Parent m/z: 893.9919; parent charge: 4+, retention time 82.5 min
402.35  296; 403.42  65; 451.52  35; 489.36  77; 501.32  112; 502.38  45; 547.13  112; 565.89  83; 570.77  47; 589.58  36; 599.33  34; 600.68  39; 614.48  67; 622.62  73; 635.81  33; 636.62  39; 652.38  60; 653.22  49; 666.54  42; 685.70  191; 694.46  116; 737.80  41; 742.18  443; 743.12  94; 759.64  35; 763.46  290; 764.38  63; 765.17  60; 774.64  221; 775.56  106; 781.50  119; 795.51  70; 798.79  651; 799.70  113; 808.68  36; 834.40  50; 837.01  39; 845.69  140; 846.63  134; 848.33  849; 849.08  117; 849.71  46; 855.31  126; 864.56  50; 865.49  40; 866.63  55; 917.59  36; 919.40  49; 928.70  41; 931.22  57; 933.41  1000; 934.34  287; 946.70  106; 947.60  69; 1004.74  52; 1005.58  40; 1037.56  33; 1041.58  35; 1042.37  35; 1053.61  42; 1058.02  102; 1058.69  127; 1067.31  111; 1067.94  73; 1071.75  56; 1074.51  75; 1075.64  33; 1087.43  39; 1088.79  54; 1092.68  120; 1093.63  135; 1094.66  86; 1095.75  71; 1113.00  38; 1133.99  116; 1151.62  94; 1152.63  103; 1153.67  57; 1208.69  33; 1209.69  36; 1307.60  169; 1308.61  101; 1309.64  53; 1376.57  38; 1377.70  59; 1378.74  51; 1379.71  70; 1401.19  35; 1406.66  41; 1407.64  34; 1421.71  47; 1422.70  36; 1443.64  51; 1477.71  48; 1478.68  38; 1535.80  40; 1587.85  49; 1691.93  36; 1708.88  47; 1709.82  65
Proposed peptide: (itraq8)-VIRGPEDQAVLLVAVPDFSSTQTAC(cam)LVNLR [confident]
Modified residues: an iTRAQ 8-plex tag on the N-terminus and carbamidomethylation on C25
Share of listed intensity explained: 47%
From protein: DNA polymerase delta subunit 2 (Pold2, Q6AXY4)
Residues the ladder does not order: V1-D7, Q8-V10, A14-V15, P16-F18, S19-Q22, N28-R30
Peak assignments: 402.35 -> y3, 501.32 -> y4, 614.48 -> y5, 774.64 -> y6, 845.69 -> y7, 946.70 -> y8, 1708.88 -> y15, 855.31 -> y15^2+, 1071.75 -> b7, 685.70 -> b10^2+, 742.18 -> b11^2+, 798.79 -> b12^2+, 848.33 -> b13^2+, 933.41 -> b15^2+, 1113.00 -> b18^2+, 1093.63 -> y20-H2O^2+, 403.42 -> y3 isotope, 502.38 -> y4 isotope, 775.56 -> y6 isotope, 947.60 -> y8 isotope

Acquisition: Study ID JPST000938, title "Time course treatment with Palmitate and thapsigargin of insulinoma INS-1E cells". Sample species: Rattus rattus. The sample: material: INS-1E insulinoma cells; strain: INS-1E. Proteins were digested with trypsin. Mass spectrometer: LTQ Orbitrap Velos. Fragmentation method: CID. Fragment masses are of low resolution, good to about 0.5 m/z.